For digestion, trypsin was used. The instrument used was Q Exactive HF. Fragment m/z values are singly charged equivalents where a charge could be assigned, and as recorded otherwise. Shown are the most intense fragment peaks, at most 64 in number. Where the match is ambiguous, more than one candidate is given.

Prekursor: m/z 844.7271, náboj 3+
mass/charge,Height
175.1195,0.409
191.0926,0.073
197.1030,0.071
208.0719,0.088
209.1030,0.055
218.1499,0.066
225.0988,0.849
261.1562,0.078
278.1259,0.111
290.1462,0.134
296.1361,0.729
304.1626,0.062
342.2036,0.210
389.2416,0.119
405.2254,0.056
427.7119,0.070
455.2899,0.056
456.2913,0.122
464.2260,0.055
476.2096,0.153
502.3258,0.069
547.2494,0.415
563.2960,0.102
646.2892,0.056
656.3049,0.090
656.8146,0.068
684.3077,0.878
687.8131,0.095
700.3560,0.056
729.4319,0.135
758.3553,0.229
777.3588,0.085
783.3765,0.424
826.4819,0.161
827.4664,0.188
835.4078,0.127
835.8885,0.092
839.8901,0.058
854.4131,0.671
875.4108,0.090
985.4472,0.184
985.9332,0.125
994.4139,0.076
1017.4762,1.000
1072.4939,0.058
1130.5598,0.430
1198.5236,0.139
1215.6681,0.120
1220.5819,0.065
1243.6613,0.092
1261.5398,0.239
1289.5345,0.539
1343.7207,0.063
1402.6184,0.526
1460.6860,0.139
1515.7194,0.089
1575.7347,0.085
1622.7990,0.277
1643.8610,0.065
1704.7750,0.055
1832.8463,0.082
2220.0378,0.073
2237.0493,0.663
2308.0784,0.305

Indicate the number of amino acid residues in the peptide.
The peptide is 23 residues long.

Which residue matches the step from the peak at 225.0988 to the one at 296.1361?
The gap comes to 71.0373. The residue that fits is alanine (A), residue mass 71.0371.

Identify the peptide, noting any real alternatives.
#1 SHAPAVHQEDGC(cam)LLYAVHAGEDR [99%]

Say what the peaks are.
- 175.1195: y(1)
- 197.1030: a(2)
- 209.1030: internal-HA
- 225.0988: b(2)
- 278.1259: b(3)-H2O
- 290.1462: y(2)
- 296.1361: b(3)
- 405.2254: internal-PAVH
- 427.7119: y(8)²⁺
- 464.2260: b(5)
- 476.2096: y(4)
- 547.2494: y(5)
- 563.2960: b(6)
- 684.3077: y(6)
- 700.3560: b(7)
- 758.3553: b(14)²⁺
- 783.3765: y(7)
- 839.8901: b(15)²⁺
- 854.4131: y(8)
- 875.4108: b(16)²⁺
- 985.4472: y(17)²⁺
- 1017.4762: y(9)
- 1072.4939: b(10)
- 1130.5598: y(10)
- 1261.5398: a(12)
- 1289.5345: b(12)
- 1402.6184: b(13)
- 1460.6860: y(13)
- 1515.7194: b(14)
- 1575.7347: y(14)
- 1704.7750: y(15)
- 1832.8463: y(16)
- 2220.0378: y(20)-NH3
- 2237.0493: y(20)
- 2308.0784: y(21)

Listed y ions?
y1, y2, y4, y5, y6, y7, y8, y9, y10, y13, y14, y15, y16, y17, y20 and y21.